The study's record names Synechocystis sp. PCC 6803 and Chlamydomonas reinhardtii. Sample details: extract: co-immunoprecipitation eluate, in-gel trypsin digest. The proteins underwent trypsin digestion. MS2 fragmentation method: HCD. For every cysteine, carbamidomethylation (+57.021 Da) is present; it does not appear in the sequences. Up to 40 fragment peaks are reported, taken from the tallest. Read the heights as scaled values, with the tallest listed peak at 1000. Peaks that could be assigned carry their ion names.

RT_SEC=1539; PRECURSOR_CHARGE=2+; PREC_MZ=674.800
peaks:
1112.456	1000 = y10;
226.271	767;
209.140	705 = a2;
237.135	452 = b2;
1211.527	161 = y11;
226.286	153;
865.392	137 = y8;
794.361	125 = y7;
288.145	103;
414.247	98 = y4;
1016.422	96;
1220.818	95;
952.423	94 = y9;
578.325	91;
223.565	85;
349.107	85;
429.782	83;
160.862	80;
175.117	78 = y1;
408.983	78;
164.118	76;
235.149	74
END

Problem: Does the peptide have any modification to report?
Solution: Modifications to report: none.

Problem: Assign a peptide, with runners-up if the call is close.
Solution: HVCSACGYPAAR
Confidence: 0.99

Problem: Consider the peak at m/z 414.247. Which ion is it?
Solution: You are looking at y4 at m/z 414.247, which corresponds to the last 4 residues (PAAR), charge 1+.

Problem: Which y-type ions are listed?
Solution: y1, y4, y7, y8, y9, y10 and y11.